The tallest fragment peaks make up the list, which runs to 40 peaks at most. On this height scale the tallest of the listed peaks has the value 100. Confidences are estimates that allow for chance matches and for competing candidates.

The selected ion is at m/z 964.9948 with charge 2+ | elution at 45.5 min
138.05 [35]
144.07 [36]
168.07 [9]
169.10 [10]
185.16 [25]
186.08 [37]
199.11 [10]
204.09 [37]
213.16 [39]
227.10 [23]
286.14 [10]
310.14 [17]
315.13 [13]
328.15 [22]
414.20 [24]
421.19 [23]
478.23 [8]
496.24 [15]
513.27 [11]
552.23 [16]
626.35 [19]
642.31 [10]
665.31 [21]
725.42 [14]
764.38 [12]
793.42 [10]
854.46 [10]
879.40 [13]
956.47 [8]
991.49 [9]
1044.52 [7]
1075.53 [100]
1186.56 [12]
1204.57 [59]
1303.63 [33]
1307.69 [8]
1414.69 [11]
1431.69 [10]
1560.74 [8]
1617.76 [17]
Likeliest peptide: VIVGEQVEPVDVLMGC(cam)GK, secure, 99%
Mods: carbamidomethylation on C16
Formula: C83H141N21O27S2
Error: +0.2 ppm
Intensity explained: 64%
Source protein: Dihydroorotase (NEZAVI_LOCUS7554, A0A9P0H8Z3)
Location: 1245-1262
Organism: Nezara viridula
Precursor neutral mass: 1927.975 Da
Order not fixed by the main ion series: V1-I2, P9-V10, G15-K18
Peak assignments: y4 (421.19), y5 (552.23), y6 (665.31), y7 (764.38), y8 (879.40), y10 (1075.53), y11 (1204.57), y12 (1303.63), y13 (1431.69), y14 (1560.74), y15 (1617.76), b2 (213.16), b6 (626.35), b7 (725.42), b8 (854.46), y11-H2O (1186.56), a2 (185.16), precursor-NH3^2 (956.47), EP-CO internal (199.11), EP internal (227.10), VGE internal (286.14), GEQ internal (315.13), VGEQ internal (414.20)

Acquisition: The sample was sourced from Nezara viridula. Enzymatic digestion was performed using trypsin. The data come from Q Exactive Plus.